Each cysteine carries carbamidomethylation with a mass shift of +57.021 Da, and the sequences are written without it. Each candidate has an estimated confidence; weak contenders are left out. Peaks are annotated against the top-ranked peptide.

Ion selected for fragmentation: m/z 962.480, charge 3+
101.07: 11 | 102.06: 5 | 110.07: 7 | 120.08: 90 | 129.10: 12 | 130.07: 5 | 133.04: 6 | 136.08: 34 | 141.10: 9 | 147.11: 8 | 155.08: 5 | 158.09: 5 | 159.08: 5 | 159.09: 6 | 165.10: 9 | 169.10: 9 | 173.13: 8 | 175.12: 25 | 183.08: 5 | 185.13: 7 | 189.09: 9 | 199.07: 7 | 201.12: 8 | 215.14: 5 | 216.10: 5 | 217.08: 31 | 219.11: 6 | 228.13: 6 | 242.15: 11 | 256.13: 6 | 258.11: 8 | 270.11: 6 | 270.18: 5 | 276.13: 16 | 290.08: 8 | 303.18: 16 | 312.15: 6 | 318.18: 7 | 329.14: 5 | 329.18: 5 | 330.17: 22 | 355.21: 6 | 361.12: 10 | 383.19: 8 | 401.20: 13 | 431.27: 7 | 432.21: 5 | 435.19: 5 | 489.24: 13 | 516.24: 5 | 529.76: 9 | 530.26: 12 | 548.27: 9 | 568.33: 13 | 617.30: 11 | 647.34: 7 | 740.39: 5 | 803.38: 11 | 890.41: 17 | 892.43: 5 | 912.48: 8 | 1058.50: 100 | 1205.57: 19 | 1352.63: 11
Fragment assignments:
y1: 175.12
y2: 303.18
y4: 489.24
y5: 617.30
y6: 803.38
y7: 890.41
y9: 1058.50
y9^2+: 529.76
y10: 1205.57
y11: 1352.63
b2: 217.08
b3: 330.17
b4: 401.20
b5: 548.27
b6: 647.34
y1-NH3: 158.09
b2-H2O: 199.07
b3-H2O: 312.15
b4-H2O: 383.19
b5-H2O: 530.26
a2: 189.09
internal PA-CO: 141.10
internal TG: 159.08
internal PA: 169.10
internal LS-CO: 173.13
internal IA: 185.13
internal LS: 201.12
internal TN: 216.10
internal AF: 219.11
internal NL: 228.13
internal LQ: 242.15
internal PAS: 256.13
internal EQ: 258.11
internal QF: 276.13
internal AFV: 318.18
internal TNL: 329.18
imm. Q: 101.07
imm. E: 102.06
imm. F: 120.08
imm. W: 159.09
Sequence: SEIAFVATGTNLSLQFFPASWQGEQR selected as M+1 [medium, 75%]; or SEIAFVATGTN(+0.98)LSLQFFPASWQGEQR [very low, 5%]; or SEIAFVATGTNLSLQ(+0.98)FFPASWQGEQR [very low, 5%]
Source protein: Core-binding factor subunit beta (CBFB, Q13951) | Protein positions: 53-78 | Observed mass: 2884.418 Da (M+1 peak)

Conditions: Source species: Homo sapiens. Recorded for this sample: material: peripheral blood mononuclear cells; treatment: untreated control; extract: nuclear proteins; method: Q Exactive LC-MS/MS. For digestion, trypsin was used. Note that fragmentation was by HCD.